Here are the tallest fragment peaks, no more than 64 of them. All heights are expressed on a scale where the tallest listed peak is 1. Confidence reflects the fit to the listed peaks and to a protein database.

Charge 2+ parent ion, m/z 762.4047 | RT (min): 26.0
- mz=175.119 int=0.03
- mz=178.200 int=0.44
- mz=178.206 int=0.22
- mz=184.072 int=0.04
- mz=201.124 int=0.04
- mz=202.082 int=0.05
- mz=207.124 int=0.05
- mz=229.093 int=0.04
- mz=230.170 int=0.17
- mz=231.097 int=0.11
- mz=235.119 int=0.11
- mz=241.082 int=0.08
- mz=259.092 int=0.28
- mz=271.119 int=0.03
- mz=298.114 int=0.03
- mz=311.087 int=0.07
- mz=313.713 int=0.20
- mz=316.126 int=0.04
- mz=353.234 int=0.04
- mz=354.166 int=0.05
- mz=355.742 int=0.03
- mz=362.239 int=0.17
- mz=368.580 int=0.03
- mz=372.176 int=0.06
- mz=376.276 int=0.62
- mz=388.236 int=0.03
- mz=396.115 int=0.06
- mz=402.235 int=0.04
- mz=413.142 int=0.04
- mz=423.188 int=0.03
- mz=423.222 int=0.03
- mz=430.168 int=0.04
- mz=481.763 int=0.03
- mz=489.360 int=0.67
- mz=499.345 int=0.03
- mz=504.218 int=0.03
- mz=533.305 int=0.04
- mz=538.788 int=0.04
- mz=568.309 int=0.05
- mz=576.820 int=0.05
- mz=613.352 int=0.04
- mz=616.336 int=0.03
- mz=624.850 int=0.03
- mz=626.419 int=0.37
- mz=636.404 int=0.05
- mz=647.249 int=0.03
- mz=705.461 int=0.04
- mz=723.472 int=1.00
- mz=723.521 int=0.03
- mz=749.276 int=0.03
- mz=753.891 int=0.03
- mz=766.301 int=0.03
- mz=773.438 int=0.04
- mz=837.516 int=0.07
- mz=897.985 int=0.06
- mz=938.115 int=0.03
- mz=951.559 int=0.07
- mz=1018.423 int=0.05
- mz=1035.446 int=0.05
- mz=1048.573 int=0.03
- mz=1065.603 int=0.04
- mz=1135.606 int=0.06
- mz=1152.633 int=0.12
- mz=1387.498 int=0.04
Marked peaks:
y4 723.472
y2 489.360
y1 376.276
y3 626.419
b2 259.092
cleaved tag 230.170
y8 1152.633
a2 231.097
int. PH 235.119
b2-H2O 241.082
y6 951.559
y5 837.516
y8-NH3 1135.606
b3 372.176
y8-NH3^2+ 568.309
int. PH-CO 207.124
y8^2+ 576.820
b9-NH3 1018.423
b3-H2O 354.166
b9 1035.446
int. SN 202.082
y4-H2O 705.461
int. SN-H2O 184.072
int. SNNN 430.168
y7 1065.603
y7^2+ 533.305
int. NN 229.093
int. SNN 316.126
int. IS 201.124
parent-NH3^2+ 753.891
y7-NH3 1048.573
y9-NH3^2+ 624.850
int. SNN-H2O 298.114
Peptide matches:
#1 EEISNNNPHLK(+229.16) (almost certain, 99%)
Calculated monoisotopic mass: 1522.7943 Da; Intensity explained: 69%; Backbone bonds with an ion: 9 of 10; Organism: Mus musculus; Neutral mass: 1522.795 Da

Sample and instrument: Taxonomy: Mus musculus. Enzyme used for proteolysis: trypsin. Measured on Orbitrap Fusion Lumos (HCD).